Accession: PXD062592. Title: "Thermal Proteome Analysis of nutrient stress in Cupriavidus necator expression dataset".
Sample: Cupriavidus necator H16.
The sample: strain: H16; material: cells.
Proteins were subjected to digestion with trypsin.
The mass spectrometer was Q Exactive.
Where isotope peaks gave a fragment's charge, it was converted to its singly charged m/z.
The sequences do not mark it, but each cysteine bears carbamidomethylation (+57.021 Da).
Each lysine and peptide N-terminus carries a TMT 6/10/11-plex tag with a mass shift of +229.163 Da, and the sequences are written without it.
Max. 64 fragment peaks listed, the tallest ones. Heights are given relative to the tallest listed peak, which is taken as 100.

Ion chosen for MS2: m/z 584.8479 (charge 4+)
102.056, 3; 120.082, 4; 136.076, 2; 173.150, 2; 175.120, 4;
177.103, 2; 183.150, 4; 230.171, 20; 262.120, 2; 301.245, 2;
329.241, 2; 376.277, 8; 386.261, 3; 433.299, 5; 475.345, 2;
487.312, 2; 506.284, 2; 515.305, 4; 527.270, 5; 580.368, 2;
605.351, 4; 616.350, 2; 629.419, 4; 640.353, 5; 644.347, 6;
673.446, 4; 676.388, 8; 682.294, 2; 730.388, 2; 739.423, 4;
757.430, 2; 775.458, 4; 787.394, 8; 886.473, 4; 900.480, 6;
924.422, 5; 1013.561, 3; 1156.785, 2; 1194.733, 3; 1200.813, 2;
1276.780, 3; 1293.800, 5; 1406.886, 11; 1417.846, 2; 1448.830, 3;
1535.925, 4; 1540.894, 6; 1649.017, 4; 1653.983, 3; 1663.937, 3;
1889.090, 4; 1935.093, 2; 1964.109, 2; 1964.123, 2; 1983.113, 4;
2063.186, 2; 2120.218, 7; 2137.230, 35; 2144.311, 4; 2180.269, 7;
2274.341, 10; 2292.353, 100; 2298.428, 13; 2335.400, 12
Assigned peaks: y1 +K at 376.28, y2 +G at 433.30, y3 +F at 580.37, y7 at 1276.78, y9 +GD at 1448.83, b2 +EF at 506.28, b3 +V at 605.35, b4 +A at 676.39, b5 +V at 775.46, b9 at 1417.85, E immonium at 102.06, F immonium at 120.08, intact tag at 230.17
Call: EFVAVLGDKPNQFGK, high, 90%
Mods: only the fixed ones
Monoisotopic mass: 2335.3509 Da
Precursor error: +5.0 ppm
Protein match: Malate synthase (aceB, Q0K9K7)
Protein positions: 376-390